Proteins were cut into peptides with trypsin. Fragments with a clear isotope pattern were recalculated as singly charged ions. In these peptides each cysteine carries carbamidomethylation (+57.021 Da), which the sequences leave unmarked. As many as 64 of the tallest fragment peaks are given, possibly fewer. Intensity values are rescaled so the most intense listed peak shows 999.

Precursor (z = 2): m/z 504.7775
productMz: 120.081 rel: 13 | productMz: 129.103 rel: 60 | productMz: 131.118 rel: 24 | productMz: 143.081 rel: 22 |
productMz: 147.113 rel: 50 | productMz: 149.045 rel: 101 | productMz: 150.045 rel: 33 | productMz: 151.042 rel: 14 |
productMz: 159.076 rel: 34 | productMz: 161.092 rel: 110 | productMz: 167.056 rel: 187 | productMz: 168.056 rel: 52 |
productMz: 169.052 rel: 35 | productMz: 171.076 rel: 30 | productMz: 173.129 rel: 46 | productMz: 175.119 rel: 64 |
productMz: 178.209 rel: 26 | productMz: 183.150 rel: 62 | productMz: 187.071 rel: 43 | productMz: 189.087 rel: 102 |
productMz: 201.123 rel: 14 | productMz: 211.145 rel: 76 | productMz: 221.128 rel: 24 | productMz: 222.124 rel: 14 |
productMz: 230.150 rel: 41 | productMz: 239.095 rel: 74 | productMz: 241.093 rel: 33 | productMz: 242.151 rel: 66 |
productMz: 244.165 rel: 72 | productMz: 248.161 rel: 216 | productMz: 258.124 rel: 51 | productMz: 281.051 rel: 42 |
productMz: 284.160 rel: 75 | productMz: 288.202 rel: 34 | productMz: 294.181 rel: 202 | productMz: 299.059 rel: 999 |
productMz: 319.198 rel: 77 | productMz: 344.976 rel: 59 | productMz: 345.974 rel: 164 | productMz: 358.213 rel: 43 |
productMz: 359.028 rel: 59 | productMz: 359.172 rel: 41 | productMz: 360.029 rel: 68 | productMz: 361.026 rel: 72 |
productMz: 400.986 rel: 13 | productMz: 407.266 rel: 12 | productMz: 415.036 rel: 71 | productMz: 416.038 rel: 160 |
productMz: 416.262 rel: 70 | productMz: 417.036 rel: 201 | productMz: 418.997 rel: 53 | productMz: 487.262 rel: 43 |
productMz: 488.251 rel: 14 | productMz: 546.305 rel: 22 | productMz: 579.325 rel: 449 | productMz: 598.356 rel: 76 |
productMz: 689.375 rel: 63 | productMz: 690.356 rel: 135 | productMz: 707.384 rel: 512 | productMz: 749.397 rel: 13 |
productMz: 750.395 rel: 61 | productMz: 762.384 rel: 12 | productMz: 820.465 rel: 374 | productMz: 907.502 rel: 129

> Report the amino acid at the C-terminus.
It is arginine (R).

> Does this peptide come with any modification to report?
Modifications to report: none.

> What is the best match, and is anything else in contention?
1. TSLQYQLR (99%)

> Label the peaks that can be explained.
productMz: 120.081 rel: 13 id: n/a | productMz: 129.103 rel: 60 id: n/a | productMz: 131.118 rel: 24 id: n/a | productMz: 143.081 rel: 22 id: n/a |
productMz: 147.113 rel: 50 id: n/a | productMz: 149.045 rel: 101 id: n/a | productMz: 150.045 rel: 33 id: n/a | productMz: 151.042 rel: 14 id: n/a |
productMz: 159.076 rel: 34 id: n/a | productMz: 161.092 rel: 110 id: a2 | productMz: 167.056 rel: 187 id: n/a | productMz: 168.056 rel: 52 id: n/a |
productMz: 169.052 rel: 35 id: n/a | productMz: 171.076 rel: 30 id: b2-H2O | productMz: 173.129 rel: 46 id: n/a | productMz: 175.119 rel: 64 id: y1 |
productMz: 178.209 rel: 26 id: n/a | productMz: 183.150 rel: 62 id: n/a | productMz: 187.071 rel: 43 id: n/a | productMz: 189.087 rel: 102 id: b2 |
productMz: 201.123 rel: 14 id: n/a | productMz: 211.145 rel: 76 id: n/a | productMz: 221.128 rel: 24 id: n/a | productMz: 222.124 rel: 14 id: n/a |
productMz: 230.150 rel: 41 id: n/a | productMz: 239.095 rel: 74 id: n/a | productMz: 241.093 rel: 33 id: n/a | productMz: 242.151 rel: 66 id: n/a |
productMz: 244.165 rel: 72 id: n/a | productMz: 248.161 rel: 216 id: n/a | productMz: 258.124 rel: 51 id: n/a | productMz: 281.051 rel: 42 id: n/a |
productMz: 284.160 rel: 75 id: b3-H2O | productMz: 288.202 rel: 34 id: y2 | productMz: 294.181 rel: 202 id: n/a | productMz: 299.059 rel: 999 id: n/a |
productMz: 319.198 rel: 77 id: n/a | productMz: 344.976 rel: 59 id: n/a | productMz: 345.974 rel: 164 id: n/a | productMz: 358.213 rel: 43 id: n/a |
productMz: 359.028 rel: 59 id: n/a | productMz: 359.172 rel: 41 id: n/a | productMz: 360.029 rel: 68 id: n/a | productMz: 361.026 rel: 72 id: n/a |
productMz: 400.986 rel: 13 id: n/a | productMz: 407.266 rel: 12 id: n/a | productMz: 415.036 rel: 71 id: n/a | productMz: 416.038 rel: 160 id: n/a |
productMz: 416.262 rel: 70 id: y3 | productMz: 417.036 rel: 201 id: n/a | productMz: 418.997 rel: 53 id: n/a | productMz: 487.262 rel: 43 id: n/a |
productMz: 488.251 rel: 14 id: n/a | productMz: 546.305 rel: 22 id: n/a | productMz: 579.325 rel: 449 id: y4 | productMz: 598.356 rel: 76 id: n/a |
productMz: 689.375 rel: 63 id: n/a | productMz: 690.356 rel: 135 id: y5-NH3 | productMz: 707.384 rel: 512 id: y5 | productMz: 749.397 rel: 13 id: n/a |
productMz: 750.395 rel: 61 id: n/a | productMz: 762.384 rel: 12 id: n/a | productMz: 820.465 rel: 374 id: y6 | productMz: 907.502 rel: 129 id: y7

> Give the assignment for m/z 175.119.
For m/z 175.119, the assignment is y1: the last residue (R), charge 1+.

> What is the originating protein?
TGF-beta-activated kinase 1 and MAP3K7-binding protein 1-like (LOC113494824, A0A7E5VLN6, Trichoplusia ni), residues 113 to 120.

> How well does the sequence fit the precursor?
Since the calculated m/z is 504.7773, the error works out to +0.4 ppm.

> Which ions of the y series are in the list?
y1, y2, y3, y4, y5, y6 and y7.